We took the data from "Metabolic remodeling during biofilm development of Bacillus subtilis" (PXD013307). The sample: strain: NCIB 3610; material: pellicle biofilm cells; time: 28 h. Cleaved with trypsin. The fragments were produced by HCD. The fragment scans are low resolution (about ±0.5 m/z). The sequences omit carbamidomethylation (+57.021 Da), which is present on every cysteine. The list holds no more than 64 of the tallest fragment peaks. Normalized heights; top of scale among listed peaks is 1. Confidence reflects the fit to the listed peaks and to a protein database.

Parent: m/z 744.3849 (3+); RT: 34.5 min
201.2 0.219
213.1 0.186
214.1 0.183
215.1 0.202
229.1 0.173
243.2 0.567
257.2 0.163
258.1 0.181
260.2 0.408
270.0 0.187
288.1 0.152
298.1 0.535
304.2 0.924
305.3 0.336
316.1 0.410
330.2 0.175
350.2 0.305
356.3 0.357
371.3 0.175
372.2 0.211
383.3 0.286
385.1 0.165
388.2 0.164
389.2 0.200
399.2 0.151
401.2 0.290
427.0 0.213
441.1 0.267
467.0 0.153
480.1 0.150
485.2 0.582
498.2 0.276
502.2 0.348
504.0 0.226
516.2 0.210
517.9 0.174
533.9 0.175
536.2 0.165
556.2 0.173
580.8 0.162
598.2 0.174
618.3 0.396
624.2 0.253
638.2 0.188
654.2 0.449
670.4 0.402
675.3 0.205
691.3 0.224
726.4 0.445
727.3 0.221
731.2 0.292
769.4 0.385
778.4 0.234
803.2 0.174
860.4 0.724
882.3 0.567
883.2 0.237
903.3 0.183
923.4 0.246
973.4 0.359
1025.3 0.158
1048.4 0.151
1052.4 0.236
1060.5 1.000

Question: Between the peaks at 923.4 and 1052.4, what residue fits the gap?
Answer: The gap comes to 129.0. The residue that fits is glutamate (E), residue mass 129.0.

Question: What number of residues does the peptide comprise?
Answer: The peptide has 20 residues.

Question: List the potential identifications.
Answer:
1. LDGNRNPDPSLEGEIHVIQK (almost certain)

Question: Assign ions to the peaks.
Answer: b2 = 229.1 | y2-H2O = 257.2 | a3 or y2-NH3 = 258.1 | a4 = 372.2 | y3 = 388.2 | b10++ = 533.9 | b5 = 556.2 | y5 = 624.2 | b6 = 670.4 | y12++ = 675.3 | b8 = 882.3 | b8 iso1 = 883.2 | y8 = 923.4 | y17++ = 973.4 | y9 = 1052.4

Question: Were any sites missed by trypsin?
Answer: Missed cleavage count: 1; located after R5.